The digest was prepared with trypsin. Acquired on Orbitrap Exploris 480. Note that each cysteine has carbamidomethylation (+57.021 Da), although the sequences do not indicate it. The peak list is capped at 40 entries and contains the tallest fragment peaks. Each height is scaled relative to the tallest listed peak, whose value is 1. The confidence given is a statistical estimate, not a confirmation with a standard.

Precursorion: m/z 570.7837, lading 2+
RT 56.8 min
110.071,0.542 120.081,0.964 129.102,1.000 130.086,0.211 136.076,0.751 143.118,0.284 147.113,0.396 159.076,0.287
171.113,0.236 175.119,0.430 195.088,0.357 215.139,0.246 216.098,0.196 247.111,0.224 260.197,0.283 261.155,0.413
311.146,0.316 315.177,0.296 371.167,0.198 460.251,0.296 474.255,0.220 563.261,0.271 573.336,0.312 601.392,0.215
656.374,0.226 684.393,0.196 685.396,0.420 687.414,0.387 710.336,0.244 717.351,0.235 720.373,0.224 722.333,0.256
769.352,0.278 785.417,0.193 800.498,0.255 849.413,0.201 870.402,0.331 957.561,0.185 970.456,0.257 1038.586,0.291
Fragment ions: [(120.081, "imm(F)"), (129.102, "y1-18"), (130.086, "y1-17"), (143.118, "a2"), (147.113, "y1"), (171.113, "b2"), (260.197, "y2"), (722.333, "y6"), (970.456, "y8")]
Suggested sequence: VATFMDTDLK
Posterior probability: 0.90
Formula: C50H81N11O17S | Precursor error: -0.4 ppm | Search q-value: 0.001 | Measured neutral mass: 1139.553 Da | Order not fixed by the main ion series: V1-A2, T3-F4, M5-D8